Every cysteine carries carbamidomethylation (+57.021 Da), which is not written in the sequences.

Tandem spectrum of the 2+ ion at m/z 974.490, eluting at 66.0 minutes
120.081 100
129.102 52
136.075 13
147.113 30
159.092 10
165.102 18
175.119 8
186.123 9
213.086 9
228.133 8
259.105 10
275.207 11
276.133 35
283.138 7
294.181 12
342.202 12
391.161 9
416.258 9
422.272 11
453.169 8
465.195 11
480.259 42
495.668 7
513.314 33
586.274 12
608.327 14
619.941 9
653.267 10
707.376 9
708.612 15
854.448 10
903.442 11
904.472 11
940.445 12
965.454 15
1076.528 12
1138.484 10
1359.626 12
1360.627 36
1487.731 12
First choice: KGKFQDNFEFVQWFK
Certainty: confident, 99%
Molecular formula: C95H130N22O23
Calculated monoisotopic mass: 1946.9679 Da
Explained intensity: 47%
Taxon: Homo sapiens
Precursor neutral mass: 1946.965 Da
Order not fixed by the main ion series: K1-G2, K3-Q5, D6-E9
Annotated peaks: 120.081 immonium F; 129.102 y1-H2O; 147.113 y1; 159.092 immonium W; 186.123 b2; 294.181 y2; 391.161 int. FQD; 480.259 y3; 608.327 y4; 707.376 y5; 854.448 y6; 1076.528 b9-H2O; 1359.626 y10

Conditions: Sample source (organism): Homo sapiens. Note that fragmentation was by HCD.